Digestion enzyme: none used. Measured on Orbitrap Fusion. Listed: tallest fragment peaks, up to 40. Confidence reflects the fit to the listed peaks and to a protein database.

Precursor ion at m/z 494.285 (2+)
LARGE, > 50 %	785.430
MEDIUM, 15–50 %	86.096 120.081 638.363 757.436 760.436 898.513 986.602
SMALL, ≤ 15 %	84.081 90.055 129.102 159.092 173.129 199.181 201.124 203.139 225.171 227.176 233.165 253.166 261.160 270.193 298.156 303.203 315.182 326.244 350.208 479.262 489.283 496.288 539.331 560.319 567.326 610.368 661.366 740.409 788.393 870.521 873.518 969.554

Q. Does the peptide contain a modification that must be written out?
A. Nope.

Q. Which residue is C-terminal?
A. The residue is alanine (A).

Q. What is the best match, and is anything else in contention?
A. RLPEAAFLA
Match probability: 99%

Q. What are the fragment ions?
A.
90.055  y1
203.139  y2
350.208  y3
270.193  b2
496.288  b4
567.326  b5
638.363  b6
785.430  b7
898.513  b8
253.166  b2-NH3
479.262  b4-NH3
539.331  a5
610.368  a6
757.436  a7
870.521  a8
233.165  FL-CO internal
261.160  FL internal
86.096  immonium L/I
120.081  immonium F

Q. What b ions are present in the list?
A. b2, b4, b5, b6, b7 and b8.

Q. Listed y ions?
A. y1, y2 and y3.

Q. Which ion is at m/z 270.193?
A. m/z 270.193, ion b2, the first 2 residues (RL), charge 1+.